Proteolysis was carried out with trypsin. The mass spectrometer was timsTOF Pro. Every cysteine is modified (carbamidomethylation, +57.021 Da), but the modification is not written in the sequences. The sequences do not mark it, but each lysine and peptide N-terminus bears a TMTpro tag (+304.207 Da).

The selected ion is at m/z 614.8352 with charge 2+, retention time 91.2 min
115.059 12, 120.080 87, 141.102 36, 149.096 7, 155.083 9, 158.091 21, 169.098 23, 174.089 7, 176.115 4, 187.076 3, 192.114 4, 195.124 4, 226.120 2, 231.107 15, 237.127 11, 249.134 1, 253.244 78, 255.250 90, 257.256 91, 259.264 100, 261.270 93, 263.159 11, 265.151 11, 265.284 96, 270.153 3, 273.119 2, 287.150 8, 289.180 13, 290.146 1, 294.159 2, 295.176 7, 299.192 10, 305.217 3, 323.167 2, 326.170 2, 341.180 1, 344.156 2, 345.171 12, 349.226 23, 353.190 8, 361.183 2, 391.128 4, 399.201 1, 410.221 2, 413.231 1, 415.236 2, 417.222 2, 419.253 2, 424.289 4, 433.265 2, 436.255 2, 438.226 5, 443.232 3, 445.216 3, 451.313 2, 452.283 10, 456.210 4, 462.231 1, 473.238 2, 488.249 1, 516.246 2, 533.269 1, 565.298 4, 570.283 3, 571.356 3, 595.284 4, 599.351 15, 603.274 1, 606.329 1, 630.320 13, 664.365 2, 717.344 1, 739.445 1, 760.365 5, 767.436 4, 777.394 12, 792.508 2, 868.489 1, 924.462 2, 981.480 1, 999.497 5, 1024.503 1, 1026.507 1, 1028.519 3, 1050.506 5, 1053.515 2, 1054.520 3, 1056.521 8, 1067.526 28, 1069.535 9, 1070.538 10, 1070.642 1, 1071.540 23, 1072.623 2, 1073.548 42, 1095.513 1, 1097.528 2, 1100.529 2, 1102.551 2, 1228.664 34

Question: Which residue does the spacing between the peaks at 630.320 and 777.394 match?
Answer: Observed 147.074, residue mass 147.068, matched to phenylalanine (F).

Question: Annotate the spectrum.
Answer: 120.080 = immonium F; 158.091 = y1-NH3; 273.119 = y2-NH3; 290.146 = y2; 305.217 = whole tag; 344.156 = y3-NH3; 361.183 = y3; 424.289 = a1; 452.283 = b1; 462.231 = y4; 516.246 = y5-NH3; 533.269 = y5; 571.356 = a2; 599.351 = b2; 606.329 = p-NH3²⁺; 630.320 = y6; 739.445 = a4; 760.365 = y7-NH3; 767.436 = b4; 777.394 = y7; 868.489 = b5; 1228.664 = p

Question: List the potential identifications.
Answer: FFPATADR
Assignment confidence: 99%
Not ruled out: none

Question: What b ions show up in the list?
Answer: b1, b2, b4 and b5.